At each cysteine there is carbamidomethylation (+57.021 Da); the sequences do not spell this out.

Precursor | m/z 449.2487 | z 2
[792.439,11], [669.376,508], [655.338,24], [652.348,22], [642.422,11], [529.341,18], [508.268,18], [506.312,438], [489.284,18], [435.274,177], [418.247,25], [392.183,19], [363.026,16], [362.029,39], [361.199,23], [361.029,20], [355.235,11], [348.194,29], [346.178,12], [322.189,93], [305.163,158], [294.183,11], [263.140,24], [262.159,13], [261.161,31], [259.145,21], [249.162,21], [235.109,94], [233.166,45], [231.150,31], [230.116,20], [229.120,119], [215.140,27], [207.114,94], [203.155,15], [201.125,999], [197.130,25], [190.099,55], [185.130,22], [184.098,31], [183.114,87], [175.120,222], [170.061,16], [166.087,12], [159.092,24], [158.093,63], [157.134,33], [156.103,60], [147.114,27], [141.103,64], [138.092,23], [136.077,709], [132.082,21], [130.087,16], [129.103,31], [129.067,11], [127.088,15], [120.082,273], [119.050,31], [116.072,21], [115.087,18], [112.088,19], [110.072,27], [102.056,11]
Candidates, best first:
1. DLYAIFR (99%)
PTMs: none | Elemental formula: C43H64N10O11 | Error: +8.1 ppm | Bonds covered: 5 of 6 | Source protein: Large ribosomal subunit protein bL21m (CAALFM_C703000CA, A0A1D8PRA1) | Position in protein: 52-58 | Species: Candida albicans | Precursor neutral mass: 896.483 Da
Fragment annotation:
201.125  a2
136.077  immonium Y
669.376  y5
506.312  y4
120.082  immonium F
175.120  y1
435.274  y3
305.163  y2-NH3
229.120  b2
235.109  YA internal
207.114  YA-CO internal
322.189  y2
158.093  y1-NH3
233.166  IF-CO internal
157.134  AI-CO internal
261.161  IF internal
348.194  LYA internal
418.247  y3-NH3
185.130  AI internal
652.348  y5-NH3
392.183  b3
112.088  immonium R-NH3
489.284  y4-NH3

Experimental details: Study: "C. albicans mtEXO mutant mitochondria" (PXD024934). The sample under study is from Candida albicans. Sample conditions: material: isolated mitochondria; extract: FASP trypsin digest. The digestion used trypsin. Instrument: LTQ Orbitrap Elite (fragmentation by HCD).